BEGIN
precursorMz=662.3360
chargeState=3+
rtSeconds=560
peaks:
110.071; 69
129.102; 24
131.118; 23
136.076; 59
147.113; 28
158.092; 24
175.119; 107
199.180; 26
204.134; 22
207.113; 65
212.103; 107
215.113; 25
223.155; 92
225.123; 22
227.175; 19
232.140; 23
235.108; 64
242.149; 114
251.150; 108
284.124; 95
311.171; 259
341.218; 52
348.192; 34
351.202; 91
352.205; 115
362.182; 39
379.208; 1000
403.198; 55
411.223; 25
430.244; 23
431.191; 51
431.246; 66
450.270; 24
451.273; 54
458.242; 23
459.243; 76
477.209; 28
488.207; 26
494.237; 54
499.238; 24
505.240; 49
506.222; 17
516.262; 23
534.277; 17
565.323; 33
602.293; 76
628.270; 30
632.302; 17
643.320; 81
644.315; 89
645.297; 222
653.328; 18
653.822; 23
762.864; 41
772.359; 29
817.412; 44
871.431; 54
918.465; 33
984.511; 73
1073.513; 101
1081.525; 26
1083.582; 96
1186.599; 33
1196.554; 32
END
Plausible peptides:
1. AYILLSQDYTGKEEQAR - probable, 90%
Modifications: none | Calculated mass: 1983.9902 Da | Precursor mass error: -2.0 ppm | Share of listed intensity explained: 12% | Backbone bonds with an ion: 9 of 16 | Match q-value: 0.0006 | Observed mass: 1983.986 Da | Order not fixed by the main ion series: A1-Y2, L5-Q7, G11-K12, E13-A16
Peaks accounted for:
- 175.12: y1
- 632.30: y5
- 817.41: y7
- 918.47: y8
- 1081.53: y9
- 1196.55: y10
- 762.86: y13++
- 235.11: b2
- 348.19: b3
- 158.09: y1-NH3
- 207.11: a2
- 136.08: imm Y

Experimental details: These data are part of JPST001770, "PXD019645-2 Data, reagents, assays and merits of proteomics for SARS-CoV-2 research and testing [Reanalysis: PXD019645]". The digest was prepared with trypsin. The spectra were recorded on Orbitrap Fusion Lumos.